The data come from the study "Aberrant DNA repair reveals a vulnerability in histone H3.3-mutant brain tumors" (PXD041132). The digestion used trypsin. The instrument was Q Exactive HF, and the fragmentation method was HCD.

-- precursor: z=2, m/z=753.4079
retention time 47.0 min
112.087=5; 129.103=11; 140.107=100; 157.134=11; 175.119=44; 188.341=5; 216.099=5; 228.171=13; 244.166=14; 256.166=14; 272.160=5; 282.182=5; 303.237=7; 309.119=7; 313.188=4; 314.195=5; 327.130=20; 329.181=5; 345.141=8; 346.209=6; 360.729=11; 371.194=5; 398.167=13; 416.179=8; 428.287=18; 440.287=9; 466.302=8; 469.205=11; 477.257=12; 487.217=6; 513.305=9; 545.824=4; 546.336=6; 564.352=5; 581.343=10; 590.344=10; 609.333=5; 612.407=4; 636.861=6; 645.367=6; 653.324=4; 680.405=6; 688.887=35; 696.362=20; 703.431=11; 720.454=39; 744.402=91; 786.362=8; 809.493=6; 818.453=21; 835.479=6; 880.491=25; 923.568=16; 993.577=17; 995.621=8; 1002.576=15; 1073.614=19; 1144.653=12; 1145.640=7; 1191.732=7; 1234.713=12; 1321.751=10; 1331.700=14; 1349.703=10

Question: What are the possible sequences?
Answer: ESQAAK[Propionyl]DLLYRR
Confidence: fairly high

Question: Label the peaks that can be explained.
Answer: {"imm R-NH3": 112.087, "y1": 175.119, "int. SQ": 216.099, "int. AK[Propionyl]-CO": 228.171, "int. AK[Propionyl]": 256.166, "y2-NH3": 314.195, "b3-H2O": 327.130, "b3": 345.141, "int. AK[Propionyl]D": 371.194, "b4-H2O": 398.167, "b4": 416.179, "b5-H2O": 469.205, "y3-NH3": 477.257, "b5": 487.217, "y8^2": 545.824, "y9^2": 581.343, "y4-NH3": 590.344, "y10-NH3^2": 636.861, "y10^2": 645.367, "b6-H2O": 653.324, "y11^2": 688.887, "y5-NH3": 703.431, "y5": 720.454, "prec-H2O^2": 744.402, "b7": 786.362, "y6-NH3": 818.453, "y6": 835.479, "y7-NH3": 1002.576, "y8-NH3": 1073.614, "y9-NH3": 1144.653, "b11": 1331.700}